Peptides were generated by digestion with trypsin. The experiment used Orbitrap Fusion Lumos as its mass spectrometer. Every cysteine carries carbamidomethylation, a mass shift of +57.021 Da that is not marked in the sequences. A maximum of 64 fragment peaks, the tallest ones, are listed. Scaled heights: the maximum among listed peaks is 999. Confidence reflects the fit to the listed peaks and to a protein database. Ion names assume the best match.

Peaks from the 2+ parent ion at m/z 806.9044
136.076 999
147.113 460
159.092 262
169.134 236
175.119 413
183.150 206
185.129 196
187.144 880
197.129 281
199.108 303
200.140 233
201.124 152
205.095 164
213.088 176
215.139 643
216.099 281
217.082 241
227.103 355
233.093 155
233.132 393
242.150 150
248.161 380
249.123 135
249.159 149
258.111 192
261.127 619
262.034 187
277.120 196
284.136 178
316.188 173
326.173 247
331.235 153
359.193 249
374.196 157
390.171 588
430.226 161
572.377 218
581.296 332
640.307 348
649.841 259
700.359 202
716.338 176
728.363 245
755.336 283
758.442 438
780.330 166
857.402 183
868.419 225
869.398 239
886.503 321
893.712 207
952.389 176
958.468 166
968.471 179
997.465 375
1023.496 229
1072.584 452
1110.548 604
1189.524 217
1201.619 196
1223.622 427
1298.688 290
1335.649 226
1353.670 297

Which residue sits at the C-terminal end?
That is arginine (R).

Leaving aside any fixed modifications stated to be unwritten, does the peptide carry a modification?
Yes. To report: oxidation on M1.

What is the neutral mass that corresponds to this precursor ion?
The value is 1611.794 Da, the product of (m/z − 1.00728) and 2.

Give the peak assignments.
y1 (175.12); y5 (640.31); y6 (755.34); y7 (868.42); y8 (997.47); y9 (1110.55); y10 (1223.62); b2 (261.13); b3 (390.17); y11-NH3 (1335.65); b2-CH4SO (197.13); b3-CH4SO (326.17); a2 (233.13); immonium Y (136.08)

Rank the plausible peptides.
1) M[Oxidation]LEILELDTNSYR | 99%

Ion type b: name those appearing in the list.
b2 and b3.

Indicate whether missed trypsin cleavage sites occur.
Zero missed sites.